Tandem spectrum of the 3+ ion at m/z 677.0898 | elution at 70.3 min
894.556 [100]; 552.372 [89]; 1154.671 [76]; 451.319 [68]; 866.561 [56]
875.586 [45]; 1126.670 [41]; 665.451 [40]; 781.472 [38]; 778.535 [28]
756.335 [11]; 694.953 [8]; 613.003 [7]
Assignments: 451.319 -> y1, 552.372 -> y2, 665.451 -> y3, 778.535 -> y4, 781.472 -> b7, 866.561 -> a8, 875.586 -> y5, 894.556 -> b8, 1126.670 -> a10, 1154.671 -> b10
Best candidate: RFPVAPLIPYPLITK(tmtpro) (very strong)
Mods: a TMTpro tag on K15 | Molecular formula: C94[13C]7H162N20[15N]2O21 | Calculated mass: 2028.2460 Da | Precursor error: +0.8 ppm | Explained intensity: 96% | Bond coverage: 7 of 14 | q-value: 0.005 | Source protein: RNA-binding protein 25 (RBM25, P49756) | Residues the ladder does not order: R1-L7, P9-Y10

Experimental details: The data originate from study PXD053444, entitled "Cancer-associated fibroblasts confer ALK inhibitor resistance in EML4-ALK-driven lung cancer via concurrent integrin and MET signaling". Sample species: Homo sapiens. The sample: run type: fraction series; extract: whole proteome (no phospho-enrichment); tmt channels: vehicle (DMSO) or ALK inhibitor (AL1), monoculture or coculture with fibroblasts, 4 replicates each; fraction: 07. Proteins were subjected to digestion with trypsin. Source instrument: Q Exactive.